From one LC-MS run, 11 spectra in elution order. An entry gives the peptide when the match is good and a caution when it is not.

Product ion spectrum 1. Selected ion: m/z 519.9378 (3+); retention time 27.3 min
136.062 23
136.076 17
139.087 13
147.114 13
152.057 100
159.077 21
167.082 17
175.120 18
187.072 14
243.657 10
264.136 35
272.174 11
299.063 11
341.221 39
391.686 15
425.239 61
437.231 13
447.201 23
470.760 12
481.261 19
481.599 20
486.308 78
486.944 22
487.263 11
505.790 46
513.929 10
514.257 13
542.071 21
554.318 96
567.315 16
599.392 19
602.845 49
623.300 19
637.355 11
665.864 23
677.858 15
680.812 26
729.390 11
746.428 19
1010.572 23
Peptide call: RKSDS[Phospho]GVM[Oxidation]LPTLR isolated at M+2
Est. probability: 0.65
Labelled peaks: 175.120 [y1], 243.657 [y4^2], 486.308 [y4], 487.263 [b4], 599.392 [y5], 746.428 [y6]

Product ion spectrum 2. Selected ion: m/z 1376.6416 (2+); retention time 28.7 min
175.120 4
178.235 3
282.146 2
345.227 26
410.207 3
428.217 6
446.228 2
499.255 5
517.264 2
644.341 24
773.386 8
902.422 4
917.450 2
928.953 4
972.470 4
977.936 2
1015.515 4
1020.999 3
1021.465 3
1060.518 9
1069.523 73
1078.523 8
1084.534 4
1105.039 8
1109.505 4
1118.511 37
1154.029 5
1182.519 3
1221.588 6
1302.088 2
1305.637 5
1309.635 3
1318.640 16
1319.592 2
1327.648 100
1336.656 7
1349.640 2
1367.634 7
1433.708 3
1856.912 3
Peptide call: SVTSAAPPSPATTHQHS[Phospho]LEEPSN[Deamidated]GIR
Est. probability: 0.90
Precursor mass error: +6.7 ppm
Labelled peaks: 175.120 [y1], 282.146 [internal PPS], 345.227 [y3], 428.217 [b5-H2O], 446.228 [b5], 499.255 [b6-H2O], 517.264 [b6], 644.341 [y6], 773.386 [y7], 902.422 [y8], 928.953 [y17-H3PO4^2], 972.470 [y18-H3PO4^2], 977.936 [y17^2], 1015.515 [y9], 1020.999 [y19-H3PO4^2], 1021.465 [y18^2], 1069.523 [y20-H3PO4^2], 1084.534 [y10-H3PO4], 1105.039 [y21-H3PO4^2], 1109.505 [y20-H2O^2], 1118.511 [y20^2], 1154.029 [y21^2], 1182.519 [y10], 1221.588 [y11-H3PO4], 1305.637 [b14], 1327.648 [prec-H3PO4^2], 1349.640 [y12-H3PO4], 1367.634 [prec-H2O^2], 1433.708 [b15], 1856.912 [y17-H3PO4]

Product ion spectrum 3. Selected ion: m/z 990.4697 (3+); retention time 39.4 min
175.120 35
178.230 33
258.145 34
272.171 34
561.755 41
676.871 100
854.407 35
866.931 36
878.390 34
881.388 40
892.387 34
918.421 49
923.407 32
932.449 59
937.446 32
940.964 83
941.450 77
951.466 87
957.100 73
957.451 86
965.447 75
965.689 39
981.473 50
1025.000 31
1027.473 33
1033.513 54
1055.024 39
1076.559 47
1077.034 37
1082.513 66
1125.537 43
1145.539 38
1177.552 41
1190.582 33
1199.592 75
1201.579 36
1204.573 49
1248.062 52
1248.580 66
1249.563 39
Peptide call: TNSGISSASGGSTEPTT[Phospho]PDSERPAQALLR isolated at M+2
Est. probability: 0.45
Other candidates: TNSGISSASGGST[Phospho]EPTTPDSERPAQALLR isolated at M+2 (0.15); TNSGISSASGGSTEPT[Phospho]TPDSERPAQALLR isolated at M+2 (0.15); TNSGISSASGGS[Phospho]TEPTTPDSERPAQALLR isolated at M+2 (0.05)
Positional isomers that this scan does not fully resolve.
Labelled peaks (best match): 175.120 [y1], 676.871 [y12^2], 981.473 [y17^2], 1025.000 [y18^2], 1076.559 [y21-H3PO4^2], 1125.537 [y21^2], 1204.573 [y23^2], 1248.062 [y24^2]

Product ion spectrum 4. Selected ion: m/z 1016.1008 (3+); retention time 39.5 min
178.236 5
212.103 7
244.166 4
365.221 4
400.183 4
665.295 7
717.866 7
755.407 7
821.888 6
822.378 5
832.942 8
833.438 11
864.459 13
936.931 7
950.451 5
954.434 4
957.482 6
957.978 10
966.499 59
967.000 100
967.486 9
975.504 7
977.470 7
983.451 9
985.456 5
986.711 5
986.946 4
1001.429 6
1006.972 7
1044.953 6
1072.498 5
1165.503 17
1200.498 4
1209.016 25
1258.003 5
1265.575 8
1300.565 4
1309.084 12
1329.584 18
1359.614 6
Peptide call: ASATSLSGS[Phospho]DSETEGKQPC[Carbamidomethyl]SDDFKDAFK isolated at M+1
Est. probability: 0.75
Other candidates: ASATSLSGSDS[Phospho]ETEGKQPC[Carbamidomethyl]SDDFKDAFK isolated at M+1 (0.15)
Positional isomers that this scan does not fully resolve.
Labelled peaks (best match): 212.103 [b3-H2O], 365.221 [y3], 400.183 [b5-H2O], 665.295 [y11^2], 755.407 [y6], 821.888 [y14^2], 936.931 [y16^2], 985.456 [y8], 1001.429 [y17^2], 1044.953 [y18^2], 1072.498 [y9], 1165.503 [y21-H3PO4^2], 1209.016 [y22-H3PO4^2], 1258.003 [y22^2], 1265.575 [y23-H3PO4^2], 1309.084 [y24-H3PO4^2], 1329.584 [y11], 1359.614 [y25-H3PO4^2]

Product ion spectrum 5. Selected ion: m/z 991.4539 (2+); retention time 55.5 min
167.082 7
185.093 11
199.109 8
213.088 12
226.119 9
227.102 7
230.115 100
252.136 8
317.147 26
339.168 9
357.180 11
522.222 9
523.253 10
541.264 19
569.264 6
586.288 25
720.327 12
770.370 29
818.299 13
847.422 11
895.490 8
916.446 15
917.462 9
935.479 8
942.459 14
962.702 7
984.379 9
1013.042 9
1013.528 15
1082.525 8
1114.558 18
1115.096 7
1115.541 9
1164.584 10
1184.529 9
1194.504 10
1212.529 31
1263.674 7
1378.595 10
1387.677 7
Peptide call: TPS[Phospho]PPEEPSPLPSPTASPN
Est. probability: 0.80
Other candidates: T[Phospho]PSPPEEPSPLPSPTASPN (0.05)
Positional isomers that this scan does not fully resolve.
Labelled peaks (best match): 167.082 [internal PS-H2O], 185.093 [internal PS], 199.109 [b2], 213.088 [y2-NH3], 227.102 [internal PE], 230.115 [y2], 317.147 [y3], 357.180 [internal SPTA], 541.264 [internal PSPTAS], 569.264 [y6-NH3], 586.288 [y6], 720.327 [b7-H3PO4], 770.370 [y8], 818.299 [b7], 942.459 [prec-H3PO4^2], 984.379 [b9-H2O], 1114.558 [b11-H3PO4], 1164.584 [y12], 1184.529 [a11], 1194.504 [b11-H2O], 1212.529 [b11], 1378.595 [b13-H2O]

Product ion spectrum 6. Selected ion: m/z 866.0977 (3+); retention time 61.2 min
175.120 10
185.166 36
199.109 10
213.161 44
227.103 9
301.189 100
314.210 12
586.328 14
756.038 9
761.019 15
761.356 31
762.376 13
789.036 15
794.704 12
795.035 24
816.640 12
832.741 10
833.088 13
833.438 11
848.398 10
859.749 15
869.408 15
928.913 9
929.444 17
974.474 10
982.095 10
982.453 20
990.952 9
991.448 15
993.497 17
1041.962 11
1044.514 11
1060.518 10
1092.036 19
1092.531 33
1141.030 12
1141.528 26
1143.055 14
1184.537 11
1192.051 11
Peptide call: VLTPTQVM[Oxidation]N[Deamidated]RPS[Phospho]SISWDGLDPGK isolated at M+1
Est. probability: 0.60
Other candidates: VLTPTQVM[Oxidation]NRPSS[Phospho]ISWDGLDPGK isolated at M+2 (0.05)
Labelled peaks (best match): 185.166 [a2], 199.109 [internal TP], 213.161 [b2], 301.189 [y3], 314.210 [b3], 586.328 [y6], 761.356 [y20^3], 795.035 [y21^3], 833.088 [prec-H3PO4^3], 859.749 [prec-H2O^3], 928.913 [y16^2], 929.444 [y17-H3PO4^2], 974.474 [y9], 993.497 [y18-H3PO4^2], 1092.531 [y20-H3PO4^2], 1141.528 [y20^2], 1143.055 [y21-H3PO4^2], 1192.051 [y21^2]

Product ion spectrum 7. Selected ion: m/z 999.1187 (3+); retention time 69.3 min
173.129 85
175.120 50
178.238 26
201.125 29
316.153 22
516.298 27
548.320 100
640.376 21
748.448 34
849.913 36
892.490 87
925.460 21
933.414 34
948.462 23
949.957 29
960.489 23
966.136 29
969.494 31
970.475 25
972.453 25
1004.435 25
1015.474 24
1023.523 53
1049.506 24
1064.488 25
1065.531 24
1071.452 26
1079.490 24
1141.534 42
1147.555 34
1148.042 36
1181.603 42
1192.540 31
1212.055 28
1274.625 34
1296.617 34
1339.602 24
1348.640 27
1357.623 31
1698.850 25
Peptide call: SLDSAETYSQHAQS[Phospho]LDGTMGSSIPLYR isolated at M+1
Est. probability: 0.55
Other candidates: SLDSAETYS[Phospho]QHAQSLDGTMGSSIPLYR isolated at M+1 (0.30)
Positional isomers that this scan does not fully resolve.
Labelled peaks (best match): 173.129 [a2], 175.120 [y1], 201.125 [b2], 316.153 [b3], 548.320 [y4], 748.448 [y6], 892.490 [y8], 966.136 [prec-H3PO4^3], 1023.523 [y9], 1064.488 [y19^2], 1147.555 [y21-H3PO4^2], 1181.603 [y11], 1212.055 [y22-H3PO4^2], 1296.617 [y12], 1348.640 [y25-H3PO4^2]

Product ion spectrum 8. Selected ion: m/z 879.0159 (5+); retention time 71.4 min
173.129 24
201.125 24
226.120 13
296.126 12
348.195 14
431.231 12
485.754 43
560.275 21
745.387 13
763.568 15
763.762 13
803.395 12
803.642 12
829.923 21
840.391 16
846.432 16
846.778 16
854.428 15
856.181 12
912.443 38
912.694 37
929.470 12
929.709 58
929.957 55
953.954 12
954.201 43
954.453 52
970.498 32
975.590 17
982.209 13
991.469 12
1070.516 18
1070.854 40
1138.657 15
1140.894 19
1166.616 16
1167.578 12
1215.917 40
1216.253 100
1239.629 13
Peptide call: SLFTEPS[Phospho]EPLPEEPKLEGMAFHHC[Carbamidomethyl]HKDPVPQSGLSPER isolated at M+1
Est. probability: 0.35
Other candidates: SLFT[Phospho]EPSEPLPEEPKLEGMAFHHC[Carbamidomethyl]HKDPVPQSGLSPER isolated at M+1 (0.20)
Positional isomers that this scan does not fully resolve.
Labelled peaks (best match): 173.129 [a2], 201.125 [b2], 348.195 [b3], 431.231 [b4-H2O], 485.754 [y9^2], 560.275 [b5-H2O], 745.387 [y7], 970.498 [y9], 1070.516 [y28^3], 1070.854 [y28^3 iso1], 1166.616 [y11]

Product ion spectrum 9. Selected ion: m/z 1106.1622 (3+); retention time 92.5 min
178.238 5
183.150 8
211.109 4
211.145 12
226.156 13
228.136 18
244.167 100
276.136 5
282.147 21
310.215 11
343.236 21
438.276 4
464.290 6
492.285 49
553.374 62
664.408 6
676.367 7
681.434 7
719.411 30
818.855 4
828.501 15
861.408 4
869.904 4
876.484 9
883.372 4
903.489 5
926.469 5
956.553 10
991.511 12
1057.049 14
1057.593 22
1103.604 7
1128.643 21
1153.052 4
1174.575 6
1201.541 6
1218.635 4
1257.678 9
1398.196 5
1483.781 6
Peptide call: VQPPSPLPSSIDS[Phospho]NS[Phospho]S[Phospho]PEEATQFQPIVPK
Est. probability: 0.70
Other candidates: VQPPSPLPSS[Phospho]IDSNS[Phospho]S[Phospho]PEEATQFQPIVPK (0.05)
Positional isomers that this scan does not fully resolve.
Labelled peaks (best match): 183.150 [internal PL-CO], 211.109 [b2-NH3], 211.145 [internal PL], 226.156 [y2-H2O], 228.136 [b2], 244.167 [y2], 276.136 [internal QF], 282.147 [internal PPS], 310.215 [internal PIV], 343.236 [y3], 492.285 [internal PPSPL], 553.374 [y5], 664.408 [y6-NH3], 681.434 [y6], 719.411 [b7], 828.501 [y7], 903.489 [b9], 956.553 [y8], 1057.593 [y9], 1103.604 [b11], 1128.643 [y10], 1218.635 [b12], 1257.678 [y11], 1483.781 [y13]

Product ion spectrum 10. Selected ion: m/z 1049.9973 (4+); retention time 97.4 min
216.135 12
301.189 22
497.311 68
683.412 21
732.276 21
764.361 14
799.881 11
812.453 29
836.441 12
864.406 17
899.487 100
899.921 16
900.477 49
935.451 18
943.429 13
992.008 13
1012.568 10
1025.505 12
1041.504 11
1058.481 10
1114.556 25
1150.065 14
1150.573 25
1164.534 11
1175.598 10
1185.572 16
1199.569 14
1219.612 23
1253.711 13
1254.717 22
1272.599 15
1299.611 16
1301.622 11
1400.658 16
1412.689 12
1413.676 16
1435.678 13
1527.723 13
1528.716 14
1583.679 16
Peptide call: AVDWIFSHIDDLDAEAAMDISEGRS[Phospho]AAESISESVPVGPK isolated at M+2
Est. probability: 0.40
Other candidates: AVDWIFSHIDDLDAEAAMDIS[Phospho]EGRSAAESISESVPVGPK isolated at M+2 (0.30); AVDWIFSHIDDLDAEAAMDISEGRSAAES[Phospho]ISESVPVGPK isolated at M+2 (0.15)
Positional isomers that this scan does not fully resolve.
Labelled peaks (best match): 301.189 [y3], 497.311 [y5], 683.412 [y7], 764.361 [b13^2], 799.881 [b14^2], 812.453 [y8], 864.406 [b15^2], 899.487 [y9], 899.921 [b16^2], 935.451 [b17^2], 1012.568 [y10], 1058.481 [b19^2], 1114.556 [y22-H3PO4^2], 1150.065 [y23-H3PO4^2], 1150.573 [y23-H3PO4^2 iso1], 1299.611 [b11], 1412.689 [b12], 1527.723 [b13], 1528.716 [b13 iso1], 1583.679 [b29-NH3^2]

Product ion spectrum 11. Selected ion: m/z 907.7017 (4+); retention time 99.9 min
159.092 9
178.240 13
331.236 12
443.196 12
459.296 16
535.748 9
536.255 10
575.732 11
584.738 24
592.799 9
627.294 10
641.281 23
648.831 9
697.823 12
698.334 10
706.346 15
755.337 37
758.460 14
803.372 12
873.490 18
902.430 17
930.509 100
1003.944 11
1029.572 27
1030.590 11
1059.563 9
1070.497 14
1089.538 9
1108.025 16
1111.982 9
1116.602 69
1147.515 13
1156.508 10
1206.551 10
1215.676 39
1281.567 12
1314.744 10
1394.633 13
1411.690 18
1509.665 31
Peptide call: TGS[Phospho]ESSRPNTALLDPSSPEFSAVVSVGDWLQAIK isolated at M+2
Est. probability: 0.25
Other candidates: TGSES[Phospho]SRPNTALLDPSSPEFSAVVSVGDWLQAIK isolated at M+2 (0.25); TGSESS[Phospho]RPNTALLDPSSPEFSAVVSVGDWLQAIK isolated at M+2 (0.20); T[Phospho]GSESSRPNTALLDPSSPEFSAVVSVGDWLQAIK isolated at M+2 (0.10)
Positional isomers that this scan does not fully resolve.
Labelled peaks (best match): 159.092 [imm W], 331.236 [y3], 459.296 [y4], 535.748 [b11-H3PO4^2], 575.732 [b11-H2O^2], 584.738 [b11^2], 641.281 [b12^2], 648.831 [b13-H3PO4^2], 697.823 [b13^2], 706.346 [b14-H3PO4^2], 755.337 [b14^2], 758.460 [y6], 873.490 [y7], 930.509 [y8], 1003.944 [b19^2], 1029.572 [y9], 1070.497 [b11-H3PO4], 1111.982 [b21-H2O^2], 1116.602 [y10], 1147.515 [b22-H2O^2], 1156.508 [b22^2], 1215.676 [y11], 1281.567 [b12], 1314.744 [y12], 1394.633 [b13], 1411.690 [b14-H3PO4], 1509.665 [b14]

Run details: The sample under study is from Mus musculus. Conditions of this sample: strain: C57; material: sensorimotor cortex homogenate; treatment: alpha-synuclein preformed fibrils; time: 3 months post-injection; extract: phosphopeptide enrichment (PolyMAC). Proteolysis was carried out with trypsin. Measured on Orbitrap Fusion Lumos (HCD).